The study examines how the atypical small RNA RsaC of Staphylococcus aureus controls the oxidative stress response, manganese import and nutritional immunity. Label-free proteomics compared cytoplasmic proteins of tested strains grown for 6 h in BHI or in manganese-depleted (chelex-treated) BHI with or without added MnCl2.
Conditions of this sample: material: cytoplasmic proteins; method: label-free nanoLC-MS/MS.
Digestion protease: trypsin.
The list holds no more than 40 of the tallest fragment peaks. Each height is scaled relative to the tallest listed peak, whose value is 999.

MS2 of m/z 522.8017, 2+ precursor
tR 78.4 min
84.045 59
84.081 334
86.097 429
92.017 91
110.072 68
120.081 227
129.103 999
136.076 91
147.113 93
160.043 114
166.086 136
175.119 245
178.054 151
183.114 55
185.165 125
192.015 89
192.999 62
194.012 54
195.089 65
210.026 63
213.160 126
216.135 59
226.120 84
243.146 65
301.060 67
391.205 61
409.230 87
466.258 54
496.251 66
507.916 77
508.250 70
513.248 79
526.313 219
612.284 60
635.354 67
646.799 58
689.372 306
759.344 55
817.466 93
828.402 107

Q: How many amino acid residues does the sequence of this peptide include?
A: It contains 8 residues.

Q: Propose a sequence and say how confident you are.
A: LNKYTLHR, probability 99%

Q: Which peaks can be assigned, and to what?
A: 84.08 = immonium K-NH3, 86.10 = immonium L/I, 110.07 = immonium H, 136.08 = immonium Y, 175.12 = y1, 409.23 = y6++, 466.26 = y7++, 526.31 = y4, 689.37 = y5, 817.47 = y6

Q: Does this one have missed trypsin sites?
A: Yes; the enzyme missed 1, after K3.

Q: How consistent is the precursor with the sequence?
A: Calc. m/z 522.8011, error +1.2 ppm.